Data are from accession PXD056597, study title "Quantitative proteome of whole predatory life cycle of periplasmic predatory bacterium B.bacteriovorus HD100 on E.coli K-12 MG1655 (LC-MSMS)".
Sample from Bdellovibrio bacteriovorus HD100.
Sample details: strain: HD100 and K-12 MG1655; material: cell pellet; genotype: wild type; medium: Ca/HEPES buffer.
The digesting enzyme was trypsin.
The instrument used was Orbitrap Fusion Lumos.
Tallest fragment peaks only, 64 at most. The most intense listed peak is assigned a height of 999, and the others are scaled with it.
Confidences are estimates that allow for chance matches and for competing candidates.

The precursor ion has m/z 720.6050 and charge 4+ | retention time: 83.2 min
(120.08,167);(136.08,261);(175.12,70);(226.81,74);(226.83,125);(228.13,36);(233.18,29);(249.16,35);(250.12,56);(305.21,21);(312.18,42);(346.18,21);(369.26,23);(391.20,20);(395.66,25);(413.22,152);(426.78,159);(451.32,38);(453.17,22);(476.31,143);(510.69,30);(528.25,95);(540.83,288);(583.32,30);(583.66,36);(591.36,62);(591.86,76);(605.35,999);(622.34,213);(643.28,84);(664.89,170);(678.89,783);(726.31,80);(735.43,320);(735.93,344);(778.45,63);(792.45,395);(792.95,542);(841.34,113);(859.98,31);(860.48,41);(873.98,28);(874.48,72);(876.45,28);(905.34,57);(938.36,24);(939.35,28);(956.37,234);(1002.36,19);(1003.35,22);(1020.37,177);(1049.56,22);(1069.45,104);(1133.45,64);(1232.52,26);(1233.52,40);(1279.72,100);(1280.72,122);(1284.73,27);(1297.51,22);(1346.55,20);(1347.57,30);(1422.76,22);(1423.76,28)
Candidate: [TMTpro]-K[TMTpro]DVEEFLNYLDDM[Oxidation]DDTHR
ID confidence: high
Modifications: a TMTpro tag on the N-terminus, a TMTpro tag on K1 and oxidation on M13 | Calculated monoisotopic mass: 2878.3940 Da | Precursor mass error: -1.1 ppm | Backbone bonds with an ion: 17 of 17 | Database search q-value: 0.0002 | Protein match: Probable transcriptional regulatory protein Bd1964 (Bd1964, P62033) | Residues: 210-227 | Organism: Bdellovibrio bacteriovorus
Peak annotations:
| m/z | ion |
|---|---|
| 175.12 | y1 |
| 312.18 | y2 |
| 413.22 | y3 |
| 528.25 | y4 |
| 643.28 | y5 |
| 395.66 | y6^2 |
| 905.34 | y7 |
| 453.17 | y7^2 |
| 1020.37 | y8 |
| 510.69 | y8^2 |
| 1133.45 | y9 |
| 369.26 | b1^2 |
| 426.78 | b2^2 |
| 476.31 | b3^2 |
| 540.83 | b4^2 |
| 605.35 | b5^2 |
| 678.89 | b6^2 |
| 735.43 | b7^2 |
| 792.45 | b8^2 |
| 873.98 | b9^2 |
| 726.31 | y6-64 |
| 841.34 | y7-64 |
| 956.37 | y8-64 |
| 1002.36 | y8-18 |
| 1069.45 | y9-64 |
| 1232.52 | y10-64 |
| 1346.55 | y11-64 |
| 228.13 | internal LN |
| 391.20 | internal LNY |
| 120.08 | imm(F) |
| 136.08 | imm(Y) |
| 305.21 | cleaved tag |
| 735.93 | b7^2 iso1 |
| 792.95 | b8^2 iso1 |
| 1347.57 | y11-64 iso1 |